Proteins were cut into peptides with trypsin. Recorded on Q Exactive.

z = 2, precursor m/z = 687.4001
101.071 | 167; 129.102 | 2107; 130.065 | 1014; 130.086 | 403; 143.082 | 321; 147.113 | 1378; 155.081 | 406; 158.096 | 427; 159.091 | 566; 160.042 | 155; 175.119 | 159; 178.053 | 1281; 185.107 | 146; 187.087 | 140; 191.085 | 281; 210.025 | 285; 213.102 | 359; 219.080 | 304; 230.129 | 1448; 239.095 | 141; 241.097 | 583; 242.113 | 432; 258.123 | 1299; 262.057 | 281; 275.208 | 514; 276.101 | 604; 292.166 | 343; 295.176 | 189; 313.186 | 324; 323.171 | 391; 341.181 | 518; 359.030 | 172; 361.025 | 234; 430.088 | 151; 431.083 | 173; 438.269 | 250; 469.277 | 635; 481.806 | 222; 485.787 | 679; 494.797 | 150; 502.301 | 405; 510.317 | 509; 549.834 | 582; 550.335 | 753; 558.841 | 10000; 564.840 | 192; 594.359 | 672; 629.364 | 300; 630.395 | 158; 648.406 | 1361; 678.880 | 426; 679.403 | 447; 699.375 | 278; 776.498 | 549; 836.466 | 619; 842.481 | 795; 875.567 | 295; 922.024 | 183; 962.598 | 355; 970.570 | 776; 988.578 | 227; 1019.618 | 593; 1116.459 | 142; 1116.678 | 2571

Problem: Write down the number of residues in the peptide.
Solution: Residue count: 12.

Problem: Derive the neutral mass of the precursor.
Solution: Computed: 1372.786 Da. Method: (m/z − 1.00728) × 2.

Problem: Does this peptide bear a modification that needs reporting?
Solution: No modifications to list.

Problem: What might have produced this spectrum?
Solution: WAPGSVKPIYKK, 0.99

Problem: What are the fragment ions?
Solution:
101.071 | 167 ?; 129.102 | 2107 y1-H2O; 130.065 | 1014 ?; 130.086 | 403 y1-NH3; 143.082 | 321 ?; 147.113 | 1378 y1; 155.081 | 406 internal PG; 158.096 | 427 ?; 159.091 | 566 imm. W; 160.042 | 155 ?; 175.119 | 159 ?; 178.053 | 1281 ?; 185.107 | 146 ?; 187.087 | 140 ?; 191.085 | 281 ?; 210.025 | 285 ?; 213.102 | 359 ?; 219.080 | 304 ?; 230.129 | 1448 a2; 239.095 | 141 ?; 241.097 | 583 ?; 242.113 | 432 internal PGS; 258.123 | 1299 b2; 262.057 | 281 ?; 275.208 | 514 y2; 276.101 | 604 ?; 292.166 | 343 internal YK; 295.176 | 189 ?; 313.186 | 324 ?; 323.171 | 391 ?; 341.181 | 518 internal PGSV; 359.030 | 172 ?; 361.025 | 234 ?; 430.088 | 151 ?; 431.083 | 173 ?; 438.269 | 250 y3; 469.277 | 635 internal PGSVK; 481.806 | 222 y8++; 485.787 | 679 ?; 494.797 | 150 ?; 502.301 | 405 internal KPIY; 510.317 | 509 y9++; 549.834 | 582 y10-H2O++; 550.335 | 753 y10-NH3++; 558.841 | 10000 y10++; 564.840 | 192 ?; 594.359 | 672 y11++; 629.364 | 300 ?; 630.395 | 158 ?; 648.406 | 1361 y5; 678.880 | 426 parent-NH3++; 679.403 | 447 ?; 699.375 | 278 ?; 776.498 | 549 y6; 836.466 | 619 ?; 842.481 | 795 ?; 875.567 | 295 y7; 922.024 | 183 ?; 962.598 | 355 y8; 970.570 | 776 ?; 988.578 | 227 ?; 1019.618 | 593 y9; 1116.459 | 142 ?; 1116.678 | 2571 y10